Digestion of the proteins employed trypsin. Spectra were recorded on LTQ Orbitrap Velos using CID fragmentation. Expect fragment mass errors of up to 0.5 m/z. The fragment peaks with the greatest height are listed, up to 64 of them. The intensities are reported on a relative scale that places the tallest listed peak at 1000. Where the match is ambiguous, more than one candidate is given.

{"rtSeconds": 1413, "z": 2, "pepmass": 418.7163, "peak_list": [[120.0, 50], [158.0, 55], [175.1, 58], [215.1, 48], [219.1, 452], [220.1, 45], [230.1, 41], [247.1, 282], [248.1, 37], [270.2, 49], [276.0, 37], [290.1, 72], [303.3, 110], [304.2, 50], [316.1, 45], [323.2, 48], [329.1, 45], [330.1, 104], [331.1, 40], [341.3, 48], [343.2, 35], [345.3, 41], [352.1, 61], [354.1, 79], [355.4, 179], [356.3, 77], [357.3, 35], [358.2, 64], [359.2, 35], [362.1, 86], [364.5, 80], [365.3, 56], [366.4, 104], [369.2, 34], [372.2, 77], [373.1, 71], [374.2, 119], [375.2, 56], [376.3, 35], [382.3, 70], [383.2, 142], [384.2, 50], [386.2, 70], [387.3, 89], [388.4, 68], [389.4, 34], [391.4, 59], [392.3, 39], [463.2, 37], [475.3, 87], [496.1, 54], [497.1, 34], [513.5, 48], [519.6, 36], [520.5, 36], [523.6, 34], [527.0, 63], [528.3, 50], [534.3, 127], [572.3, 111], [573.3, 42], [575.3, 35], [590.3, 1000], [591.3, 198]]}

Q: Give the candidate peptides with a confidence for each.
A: FVDTAQR
P(correct): 99%

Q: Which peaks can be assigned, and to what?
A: {"590.3": "y_5", "219.1": "a_2", "247.1": "b_2", "591.3": "y_5 isotope", "534.3": "b_5", "374.2": "y_3", "572.3": "y_5-H2O", "303.3": "y_2", "475.3": "y_4", "362.1": "b_3", "175.1": "y_1", "463.2": "b_4"}

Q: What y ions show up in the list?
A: y1, y2, y3, y4 and y5.